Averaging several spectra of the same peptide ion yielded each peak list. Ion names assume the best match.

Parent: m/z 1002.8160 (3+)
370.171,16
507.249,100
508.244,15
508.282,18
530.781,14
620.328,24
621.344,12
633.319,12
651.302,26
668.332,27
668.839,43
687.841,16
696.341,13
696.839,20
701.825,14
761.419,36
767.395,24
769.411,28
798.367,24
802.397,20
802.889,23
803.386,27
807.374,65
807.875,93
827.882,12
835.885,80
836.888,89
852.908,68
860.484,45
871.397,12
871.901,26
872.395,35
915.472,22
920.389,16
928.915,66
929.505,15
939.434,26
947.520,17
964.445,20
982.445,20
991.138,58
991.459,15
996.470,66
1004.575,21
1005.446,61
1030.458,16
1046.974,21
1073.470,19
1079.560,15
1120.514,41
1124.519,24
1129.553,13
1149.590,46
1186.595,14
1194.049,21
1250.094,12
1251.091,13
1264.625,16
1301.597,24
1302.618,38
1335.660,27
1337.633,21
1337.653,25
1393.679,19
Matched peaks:
507.25	y4
620.33	y5
767.40	y6
1129.55	y9
1186.60	y10
1301.60	y11
651.30	y11²⁺
701.83	y12²⁺
807.88	y14²⁺
871.90	y16²⁺
1030.46	y19²⁺
1250.09	y24²⁺
508.28	b5
761.42	b8
860.48	b9
947.52	b10
1149.59	b12
1264.63	b13
1335.66	b14
668.33	b14²⁺
696.84	b15²⁺
802.89	b17²⁺
939.43	b20²⁺
1046.97	b22²⁺
1120.51	b23²⁺
1194.05	b24²⁺
827.88	y15-NH3²⁺
920.39	y17-H2O²⁺
929.51	b10-H2O
530.78	b11-H2O²⁺
687.84	b15-H2O²⁺
508.24	y4+i
668.84	b14²⁺+i
803.39	b17²⁺+i
872.40	y16²⁺+i
1302.62	y11+i
Peptide matches:
#1 LVHTGPGVVSMAN[+0.9840]AGPN[+0.9840]TN[+0.9840]GSQFFIC[+57.0215]TVK, high, 98%
Modifications: deamidation on N13, deamidation on N17, deamidation on N19 and carbamidomethylation on C26; Calculated mass: 3005.4263 Da; Intensity explained: 52%; Order not shown by the fragments: L1-G5, P6-V8, M11-A12, P16-N17, S21-Q22, C26-K29

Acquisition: Derived from Zea mays. Tandem mass spectra were obtained by CID.